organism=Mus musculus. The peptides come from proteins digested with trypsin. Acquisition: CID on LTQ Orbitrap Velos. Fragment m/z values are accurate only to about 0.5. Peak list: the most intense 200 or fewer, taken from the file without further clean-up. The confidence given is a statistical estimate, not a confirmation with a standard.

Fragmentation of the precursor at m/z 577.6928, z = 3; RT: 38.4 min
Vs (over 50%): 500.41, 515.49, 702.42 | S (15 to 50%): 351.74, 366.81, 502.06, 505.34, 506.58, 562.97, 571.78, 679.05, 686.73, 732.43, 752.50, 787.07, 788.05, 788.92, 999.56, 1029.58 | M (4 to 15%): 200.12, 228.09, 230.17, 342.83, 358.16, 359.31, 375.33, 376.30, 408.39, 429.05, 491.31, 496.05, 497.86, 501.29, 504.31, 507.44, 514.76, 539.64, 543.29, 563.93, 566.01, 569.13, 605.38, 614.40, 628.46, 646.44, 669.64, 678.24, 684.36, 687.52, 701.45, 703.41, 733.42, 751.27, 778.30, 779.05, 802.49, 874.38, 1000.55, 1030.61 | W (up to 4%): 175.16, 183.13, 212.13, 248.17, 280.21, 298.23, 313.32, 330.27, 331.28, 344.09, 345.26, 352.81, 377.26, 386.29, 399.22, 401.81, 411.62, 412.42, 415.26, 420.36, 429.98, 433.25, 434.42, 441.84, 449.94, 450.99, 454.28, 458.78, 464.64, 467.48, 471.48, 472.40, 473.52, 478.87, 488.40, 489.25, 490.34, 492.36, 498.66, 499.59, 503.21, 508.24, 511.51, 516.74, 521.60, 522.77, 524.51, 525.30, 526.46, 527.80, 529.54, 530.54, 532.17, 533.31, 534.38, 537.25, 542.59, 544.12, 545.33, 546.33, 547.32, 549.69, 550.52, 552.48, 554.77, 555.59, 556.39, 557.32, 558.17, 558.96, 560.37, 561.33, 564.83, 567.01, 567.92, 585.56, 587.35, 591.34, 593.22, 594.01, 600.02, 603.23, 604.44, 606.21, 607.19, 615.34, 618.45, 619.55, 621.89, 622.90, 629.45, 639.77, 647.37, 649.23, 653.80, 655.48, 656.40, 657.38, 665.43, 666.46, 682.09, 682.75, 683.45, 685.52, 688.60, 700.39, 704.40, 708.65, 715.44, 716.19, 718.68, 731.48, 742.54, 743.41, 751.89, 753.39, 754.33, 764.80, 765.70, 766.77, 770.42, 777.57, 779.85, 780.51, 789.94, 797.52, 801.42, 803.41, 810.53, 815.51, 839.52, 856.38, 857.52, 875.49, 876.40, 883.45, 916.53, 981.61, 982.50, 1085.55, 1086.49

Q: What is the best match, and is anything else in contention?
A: NLFK(+229.16)PSLPTQK(+229.16) (99%)

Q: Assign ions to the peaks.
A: 515.49 [b7^2+]; 702.42 [y4]; 500.41 [y7^2+]; 506.58 [b7-H2O^2+]; 351.74 [y4^2+]; 732.43 [b4]; 752.50 [y9^2+]; 679.05 [y8^2+]; 1029.58 [b7]; 999.56 [y7]; 366.81 [b4^2+]; 502.06 [y9^3+]; 571.78 [p-H2O^3+]; 376.30 [y1]; 703.41 [y4 iso1]; 504.31 [y2]; 684.36 [y4-H2O]; 408.39 [y5^2+]; 605.38 [y3]; 228.09 [b2]; 1030.61 [b7 iso1]; 733.42 [b4 iso1]; 200.12 [a2]; 1000.55 [y7 iso1]; 415.26 [b5^2+]; 916.53 [b6]; 815.51 [y5]; 458.78 [b6^2+]; 606.21 [y3 iso1]; 377.26 [y1 iso1]; 685.52 [y4-H2O iso1]